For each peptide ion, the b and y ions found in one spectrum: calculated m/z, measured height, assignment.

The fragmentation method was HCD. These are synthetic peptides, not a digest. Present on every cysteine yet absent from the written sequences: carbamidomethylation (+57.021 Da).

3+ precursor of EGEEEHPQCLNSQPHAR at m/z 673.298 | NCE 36
175.119 13 y1
187.071 8 b2
192.111 4 y3^2
240.638 14 y4^2
246.156 13 y2
316.114 3 b3
348.183 2 y6^2
383.215 11 y3
480.268 100 y4
608.326 10 y5
654.317 6 y11^2
695.358 28 y6
711.258 6 b6
722.847 2 y12^2
787.368 1 y13^2
809.401 29 y7
916.411 1 y15^2
922.485 8 y8
936.369 3 b8
944.921 1 y16^2
1082.516 8 y9
1096.400 2 b9
1209.484 2 b10
1210.575 3 y10
1307.627 12 y11

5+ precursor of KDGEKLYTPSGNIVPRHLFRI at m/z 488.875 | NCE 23
132.102 2 y1
244.129 1 b2
274.681 1 y4^2
313.528 2 y7^3
336.190 1 b6^2
346.550 2 y8^3
384.245 2 y9^3
417.721 1 b7^2
422.259 1 y10^3
430.193 1 b4
430.882 1 b12^3
435.271 1 y3
441.267 1 y11^3
468.245 5 b8^2
468.577 1 b13^3
469.788 100 y7^2
501.600 1 b14^3
502.628 10 y13^3
516.772 1 b9^2
519.322 23 y8^2
536.311 3 y14^3
558.288 1 b5
560.288 3 b10^2
575.864 9 y9^2
588.798 8 b11^2
631.671 1 b17^3
632.885 3 y10^2
645.820 30 b12^2
661.396 4 y11^2
671.372 1 b6
702.362 17 b13^2
704.912 2 y12^2
753.439 2 y13^2
834.436 1 b7
935.483 1 b8
1290.632 1 b12

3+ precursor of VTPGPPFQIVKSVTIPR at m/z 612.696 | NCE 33
175.119 6 y1
201.123 24 b2
272.172 13 y2
355.198 1 b4
385.256 5 y3
400.753 8 y7^2
450.287 2 y8^2
486.303 22 y4
506.829 2 y9^2
570.859 3 y10^2
585.372 10 y5
644.393 6 y11^2
672.404 44 y6
692.919 42 y12^2
741.446 100 y13^2
769.956 64 y14^2
800.499 28 y7
818.483 48 y15^2
869.007 1 y16^2
899.567 18 y8
937.514 1 b9
1012.651 13 y9
1140.710 5 y10
1287.778 3 y11
1384.831 9 y12
1538.905 1 y14

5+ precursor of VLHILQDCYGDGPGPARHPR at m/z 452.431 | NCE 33
137.082 9 y3^3
175.119 17 y1
272.172 14 y2
296.503 15 y8^3
350.219 33 b3
352.726 3 b6^2
367.214 19 y6^2
395.725 48 y7^2
409.231 7 y3
410.240 13 b7^2
444.252 42 y8^2
463.303 19 b4
472.762 100 y9^2
490.255 5 b8^2
530.276 27 y10^2
558.786 49 y11^2
571.787 4 b9^2
576.387 17 b5
640.318 10 y12^2
704.445 9 b6
819.472 11 b7